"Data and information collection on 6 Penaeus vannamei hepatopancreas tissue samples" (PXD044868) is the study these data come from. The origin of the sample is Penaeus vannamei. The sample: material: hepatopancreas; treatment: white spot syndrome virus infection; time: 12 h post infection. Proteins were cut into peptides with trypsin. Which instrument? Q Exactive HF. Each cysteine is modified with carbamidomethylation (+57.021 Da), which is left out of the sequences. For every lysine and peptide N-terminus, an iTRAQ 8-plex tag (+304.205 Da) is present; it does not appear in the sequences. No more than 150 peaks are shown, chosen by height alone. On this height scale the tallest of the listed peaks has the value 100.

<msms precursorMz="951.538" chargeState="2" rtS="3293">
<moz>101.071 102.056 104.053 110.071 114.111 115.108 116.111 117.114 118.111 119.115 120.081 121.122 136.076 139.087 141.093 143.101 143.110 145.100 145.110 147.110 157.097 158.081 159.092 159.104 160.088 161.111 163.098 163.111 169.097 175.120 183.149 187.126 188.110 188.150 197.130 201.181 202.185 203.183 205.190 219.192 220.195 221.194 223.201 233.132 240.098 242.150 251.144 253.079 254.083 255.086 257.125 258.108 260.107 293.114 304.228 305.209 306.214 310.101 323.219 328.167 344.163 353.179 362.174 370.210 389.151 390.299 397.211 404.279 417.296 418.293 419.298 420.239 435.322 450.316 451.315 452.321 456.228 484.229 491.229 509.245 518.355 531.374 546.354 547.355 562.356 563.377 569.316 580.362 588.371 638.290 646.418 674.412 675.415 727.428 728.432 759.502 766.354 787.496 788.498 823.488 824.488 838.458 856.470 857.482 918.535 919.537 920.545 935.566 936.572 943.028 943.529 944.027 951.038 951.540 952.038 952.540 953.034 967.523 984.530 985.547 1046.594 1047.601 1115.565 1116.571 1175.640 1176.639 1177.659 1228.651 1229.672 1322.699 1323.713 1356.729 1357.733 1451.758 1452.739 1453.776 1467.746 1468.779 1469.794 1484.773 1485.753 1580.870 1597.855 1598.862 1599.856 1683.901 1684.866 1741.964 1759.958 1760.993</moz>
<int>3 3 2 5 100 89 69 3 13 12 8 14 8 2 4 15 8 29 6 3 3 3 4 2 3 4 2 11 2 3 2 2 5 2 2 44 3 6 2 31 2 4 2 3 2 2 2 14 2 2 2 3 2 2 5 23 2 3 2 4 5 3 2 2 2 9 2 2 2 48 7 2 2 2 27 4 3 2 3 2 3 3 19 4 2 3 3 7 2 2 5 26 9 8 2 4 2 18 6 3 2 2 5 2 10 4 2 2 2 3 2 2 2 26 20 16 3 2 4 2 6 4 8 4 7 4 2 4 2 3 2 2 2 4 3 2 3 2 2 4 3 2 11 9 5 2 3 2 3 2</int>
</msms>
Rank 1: IQQIMQEFEK 99%
Chemical formula: C71[13C]14H140N20[15N]2O24S; Share of listed intensity explained: 58%; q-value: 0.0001; Taxon: Penaeus vannamei; Measured neutral mass: 1901.061 Da
Fragment ions:
mz,ion
451.32,y1+
580.36,y2+
727.43,y3+
856.47,y4+
984.53,y5+
1115.57,y6+
1228.65,y7+
1356.73,y8+
1484.77,y9+
418.29,b1+
546.35,b2+
674.41,b3+
787.50,b4+
918.54,b5+
1046.59,b6+
1175.64,b7+
1322.70,b8+
1451.76,b9+
562.36,y2-H2O+
838.46,y4-H2O+
1467.75,y9-NH3+
390.30,a1+
518.36,a2+
646.42,a3+
759.50,a4+
943.03,precursor-NH3++
370.21,internal QQI
389.15,internal MQE
101.07,immonium Q
102.06,immonium E
104.05,immonium M
305.21,intact tag
114.11,tag reporter
115.11,tag reporter
116.11,tag reporter
117.11,tag reporter
118.11,tag reporter
119.12,tag reporter
121.12,tag reporter
306.21,intact tag 13C
419.30,b1+ 13C
452.32,y1+ 13C
547.36,b2+ 13C
675.42,b3+ 13C
728.43,y3+ 13C
788.50,b4+ 13C
919.54,b5+ 13C
920.55,b5+ 13C2
943.53,precursor-NH3++ 13C
944.03,precursor-NH3++ 13C2
1047.60,b6+ 13C
1116.57,y6+ 13C
1176.64,b7+ 13C
1323.71,b8+ 13C
1357.73,y8+ 13C